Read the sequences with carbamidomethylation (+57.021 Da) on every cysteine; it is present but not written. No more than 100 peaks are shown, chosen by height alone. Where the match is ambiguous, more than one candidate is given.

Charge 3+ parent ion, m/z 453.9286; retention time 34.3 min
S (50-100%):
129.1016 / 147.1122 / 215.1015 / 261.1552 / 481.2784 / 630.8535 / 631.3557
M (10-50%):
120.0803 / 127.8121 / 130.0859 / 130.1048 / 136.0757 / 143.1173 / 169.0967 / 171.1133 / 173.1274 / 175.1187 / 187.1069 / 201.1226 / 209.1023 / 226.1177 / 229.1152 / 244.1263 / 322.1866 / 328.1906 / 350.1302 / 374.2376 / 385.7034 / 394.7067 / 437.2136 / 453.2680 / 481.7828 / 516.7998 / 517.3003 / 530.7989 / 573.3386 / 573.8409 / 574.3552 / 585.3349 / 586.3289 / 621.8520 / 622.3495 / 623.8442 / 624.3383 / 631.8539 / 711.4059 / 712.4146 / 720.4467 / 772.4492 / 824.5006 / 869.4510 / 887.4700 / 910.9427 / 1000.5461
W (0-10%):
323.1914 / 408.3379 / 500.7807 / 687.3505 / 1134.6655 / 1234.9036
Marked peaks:
* 147.1122 = y1
* 261.1552 = y2
* 374.2376 = y3
* 574.3552 = y5
* 711.4059 = y6
* 824.5006 = y7
* 481.2784 = y8++
* 516.7998 = y9++
* 573.3386 = y10++
* 630.8535 = y11++
* 215.1015 = b2
* 328.1906 = b3
* 887.4700 = b8
* 129.1016 = y1-H2O
* 130.0859 = y1-NH3
* 244.1263 = y2-NH3
* 621.8520 = y11-H2O++
* 622.3495 = y11-NH3++
* 869.4510 = b8-H2O
* 187.1069 = a2
* 173.1274 = int TV-CO
* 201.1226 = int TV
* 209.1023 = int AH
* 229.1152 = int DL
* 322.1866 = int LAH
* 437.2136 = int DLAH
* 130.1048 = y1-H2O 13C
* 323.1914 = int LAH 13C
* 481.7828 = y8++ 13C
* 517.3003 = y9++ 13C
* 573.8409 = y10++ 13C
* 631.3557 = y11++ 13C
* 631.8539 = y11++ 13C2
* 712.4146 = y6 13C
Sequence: VDLAHIHTVINK, very high
Modified residues: none | Chemical formula: C61H102N18O17 | Calculated mass: 1358.7670 Da | Mass error: -2.2 ppm | Explained intensity: 74% | Backbone bonds with an ion: 11 of 11 | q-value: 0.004 | From protein: Stress-induced protein 1 (sip-1, Q20363) | Protein positions: 105-116 | Taxon: Caenorhabditis elegans | Termini: one end was not made by the enzyme | Residues the ladder does not order: none

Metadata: The analysed material came from Caenorhabditis elegans. The proteins were cleaved with trypsin. The fragmentation method was HCD, and the measurements were made on Orbitrap Exploris 480.